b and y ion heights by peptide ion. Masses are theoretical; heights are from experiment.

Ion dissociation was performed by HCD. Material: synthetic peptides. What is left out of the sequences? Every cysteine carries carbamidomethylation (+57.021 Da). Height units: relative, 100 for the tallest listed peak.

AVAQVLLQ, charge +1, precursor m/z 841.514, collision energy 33
147.0764	36	y1
171.1128	44	b2
242.1499	25	b3
260.1605	21	y2
370.2085	100	b4
469.2769	97	b5
582.3610	50	b6

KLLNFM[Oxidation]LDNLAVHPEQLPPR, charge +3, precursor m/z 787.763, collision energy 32
175.1190	14	y1
242.1863	3	b2
355.2704	6	b3
369.2245	22	y3
418.7349	10	y7(2+)
482.3085	2	y4
487.2643	25	y8(2+)
536.7985	2	y9(2+)
553.2892	3	b9(2+)
572.3171	5	y10(2+)
609.8312	11	b10(2+)
616.3817	2	b5
645.3497	2	b11(2+)
685.8806	9	y12(2+)
739.4097	8	y6
743.3940	8	y13(2+)
763.4171	12	b6
799.9361	10	y14(2+)
836.4625	100	y7
873.4538	9	y15(2+)
876.4611	2	b15(2+)
940.4904	5	b16(2+)
946.9880	6	y16(2+)
973.5214	34	y8
991.5281	2	b8
997.0324	3	b17(2+)
1004.0095	8	y17(2+)
1060.5515	7	y18(2+)
1072.5898	12	y9
1105.5710	7	b9
1143.6270	9	y10
1289.6923	6	b11
1388.7606	9	b12

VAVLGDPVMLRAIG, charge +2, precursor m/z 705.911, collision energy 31
171.1128	41	b2
189.1234	2	y2
270.1812	60	b3
383.2653	5	b4
416.2616	5	y4
428.7573	8	y8(2+)
440.2867	2	b5
529.3456	5	y5
555.3137	5	b6
571.3235	3	y11(2+)
611.8525	2	b12(2+)
620.8577	2	y12(2+)
660.3862	8	y6
668.3945	1	b13(2+)
759.4545	3	y7
856.5073	100	y8
971.5342	14	y9
1028.5558	55	y10
1141.6398	29	y11
1222.6976	1	b12
1240.7083	5	y12
1311.7454	1	y13

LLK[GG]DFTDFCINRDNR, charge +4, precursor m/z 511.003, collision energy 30
175.1190	4	y1
227.1754	10	b2
289.1619	45	y2
316.4874	1	y7(3+)
337.6701	2	y5(2+)
365.5102	4	y8(3+)
394.2121	13	y6(2+)
404.1888	2	y3
416.7318	2	b6(2+)
437.5351	1	y10(3+)
469.3133	4	b3
474.2274	37	y7(2+)
547.7617	73	y8(2+)
584.3402	4	b4
605.2751	100	y9(2+)
605.6128	18	y13(3+)
643.3075	11	y14(3+)
655.7990	46	y10(2+)
729.3331	19	y11(2+)
731.4086	6	b5
786.8466	26	y12(2+)
907.9156	3	y13(2+)
947.4833	2	b7

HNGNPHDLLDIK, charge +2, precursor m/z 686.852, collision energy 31
147.1128	31	y1
252.1091	50	b2
260.1969	61	y2
309.1306	5	b3
329.1462	3	b6(2+)
375.2238	17	y3
386.6597	32	b7(2+)
423.1735	32	b4
443.2017	24	b8(2+)
475.7689	3	y8(2+)
488.3079	6	y4
499.7438	8	b9(2+)
520.2263	4	b5
557.2573	100	b10(2+)
601.3920	15	y5
613.7993	6	b11(2+)
618.3226	9	y11(2+)
657.2852	10	b6
716.4189	9	y6
772.3121	15	b7
853.4778	5	y7
885.3962	7	b8
950.5306	27	y8
998.4802	9	b9
1064.5735	3	y9
1113.5072	34	b10
1121.5950	21	y10
1226.5913	6	b11
1235.6378	14	y11